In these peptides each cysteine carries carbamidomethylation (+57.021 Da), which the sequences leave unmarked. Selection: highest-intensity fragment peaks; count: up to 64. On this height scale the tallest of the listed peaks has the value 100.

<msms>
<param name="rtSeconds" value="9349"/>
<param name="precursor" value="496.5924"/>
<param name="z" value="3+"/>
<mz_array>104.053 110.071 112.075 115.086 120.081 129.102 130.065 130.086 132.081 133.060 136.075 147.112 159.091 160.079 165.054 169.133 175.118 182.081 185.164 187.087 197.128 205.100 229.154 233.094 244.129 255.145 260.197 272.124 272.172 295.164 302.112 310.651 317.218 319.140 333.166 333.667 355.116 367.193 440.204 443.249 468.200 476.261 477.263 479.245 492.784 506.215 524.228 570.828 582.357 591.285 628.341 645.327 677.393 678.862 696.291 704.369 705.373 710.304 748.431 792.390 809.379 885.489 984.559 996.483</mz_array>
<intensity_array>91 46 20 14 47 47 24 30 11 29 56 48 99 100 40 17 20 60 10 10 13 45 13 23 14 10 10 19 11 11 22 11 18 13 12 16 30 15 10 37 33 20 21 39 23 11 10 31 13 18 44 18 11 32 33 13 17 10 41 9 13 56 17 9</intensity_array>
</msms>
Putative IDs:
1. MTN[+0.9840]GVVHANVFGIK	0.99
PTMs: deamidation on N3; Chemical formula: C66H106N18O19S; Mass error: -3.3 ppm; Bond coverage: 10 of 13; Source protein: Anaphase-promoting complex subunit 5 (ANAPC5, Q9UJX4); Location: 14-27; Precursor neutral mass: 1486.755 Da
Peak labels: 147.112: y1 +K, 260.197: y2 +I, 317.218: y3 +G, 677.393: y6 +NVF, 748.431: y7 +A, 885.489: y8 +H, 443.249: y8²⁺, 984.559: y9 +V, 492.784: y9²⁺, 570.828: y11²⁺ +GV, 628.341: y12²⁺ +N[+0.9840], 678.862: y13²⁺ +T, 233.094: b2 +MT, 129.102: y1-H2O, 130.086: y1-NH3, 205.100: a2, 272.124: N[+0.9840]GV internal, 104.053: imm M, 110.071: imm H, 120.081: imm F

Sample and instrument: The sample originates from Homo sapiens. Conditions of this sample: strain: K562; treatment: none (nuclear proteome); extract: nuclear extract, FASP digest; method: label-free, SAX fractionation; fraction: SAX pH 11. Precursor fragmentation: HCD.